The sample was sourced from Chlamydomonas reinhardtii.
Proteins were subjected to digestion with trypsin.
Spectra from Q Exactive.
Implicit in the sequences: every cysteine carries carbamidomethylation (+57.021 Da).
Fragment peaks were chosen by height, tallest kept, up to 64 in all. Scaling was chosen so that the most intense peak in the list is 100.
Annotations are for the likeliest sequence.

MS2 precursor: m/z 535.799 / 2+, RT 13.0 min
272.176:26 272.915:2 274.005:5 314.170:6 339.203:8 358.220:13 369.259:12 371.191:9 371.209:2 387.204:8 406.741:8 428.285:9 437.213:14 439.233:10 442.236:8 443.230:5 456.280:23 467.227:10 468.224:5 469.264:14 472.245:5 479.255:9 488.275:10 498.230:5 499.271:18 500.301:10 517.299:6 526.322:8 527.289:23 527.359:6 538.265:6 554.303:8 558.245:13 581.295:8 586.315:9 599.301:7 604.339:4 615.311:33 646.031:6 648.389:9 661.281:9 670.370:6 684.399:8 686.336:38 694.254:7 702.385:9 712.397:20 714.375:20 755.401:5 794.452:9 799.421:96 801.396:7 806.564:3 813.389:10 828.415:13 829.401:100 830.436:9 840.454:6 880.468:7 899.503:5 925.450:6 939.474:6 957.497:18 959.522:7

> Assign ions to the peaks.
y2+	272.176
internal DVV	314.170
b3-H2O+	339.203
y3+	387.204
a4+	428.285
b4+	456.280
y8++	479.255
y4-H2O+	498.230
parent-NH3++	527.289
y5+	615.311
b6+	684.399
y6+	714.375
b7+	799.421
y7+	829.401
y8-H2O+	939.474
y8+	957.497

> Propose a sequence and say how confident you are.
IKDVVEDPR - near certain

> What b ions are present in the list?
b4, b6 and b7.

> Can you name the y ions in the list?
y2, y3, y5, y6, y7 and y8.